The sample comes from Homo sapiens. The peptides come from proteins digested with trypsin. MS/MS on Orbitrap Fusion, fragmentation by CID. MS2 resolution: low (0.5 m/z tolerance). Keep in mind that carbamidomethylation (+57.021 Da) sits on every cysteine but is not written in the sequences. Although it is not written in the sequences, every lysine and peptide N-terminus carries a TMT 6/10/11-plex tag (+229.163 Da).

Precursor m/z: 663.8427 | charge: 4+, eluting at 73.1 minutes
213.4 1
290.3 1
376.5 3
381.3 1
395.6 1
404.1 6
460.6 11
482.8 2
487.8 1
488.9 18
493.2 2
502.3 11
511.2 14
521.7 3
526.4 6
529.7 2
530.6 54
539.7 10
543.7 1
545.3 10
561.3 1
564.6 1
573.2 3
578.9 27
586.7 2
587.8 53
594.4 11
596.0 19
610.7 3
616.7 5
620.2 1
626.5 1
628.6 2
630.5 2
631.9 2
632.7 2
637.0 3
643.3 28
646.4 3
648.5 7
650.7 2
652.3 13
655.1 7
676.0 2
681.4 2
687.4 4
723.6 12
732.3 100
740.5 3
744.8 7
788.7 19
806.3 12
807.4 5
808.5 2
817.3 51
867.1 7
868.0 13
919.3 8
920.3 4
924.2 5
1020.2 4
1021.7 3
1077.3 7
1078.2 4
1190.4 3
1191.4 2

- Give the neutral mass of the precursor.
  2651.342 Da, found by subtracting 1.00728 from the m/z and multiplying the difference by 4.

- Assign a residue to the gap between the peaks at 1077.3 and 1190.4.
  The distance between the peaks is 113.1, which fits the residue mass of leucine or isoleucine (L/I), 113.1.

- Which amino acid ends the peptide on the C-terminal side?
  That is lysine (K).

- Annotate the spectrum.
  * 652.3 = y9(2+)
* 732.3 = y10(2+)
* 817.3 = y12(2+)
* 594.4 = b3
* 806.3 = b5
* 919.3 = b6
* 1020.2 = b7
* 1077.3 = b8
* 1190.4 = b9
* 596.0 = b9(2+)
* 586.7 = b9-18(2+)
* 643.3 = y9-17(2+) or y9-18(2+)
* 788.7 = b12(2+) or y11(2+)
* 807.4 = b5 M+1
* 920.3 = b6 M+1
* 1078.2 = b8 M+1
* 1191.4 = b9 M+1

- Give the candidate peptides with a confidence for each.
  1) SYNPDLTGLCEPTPHDHIK (prob. 0.99)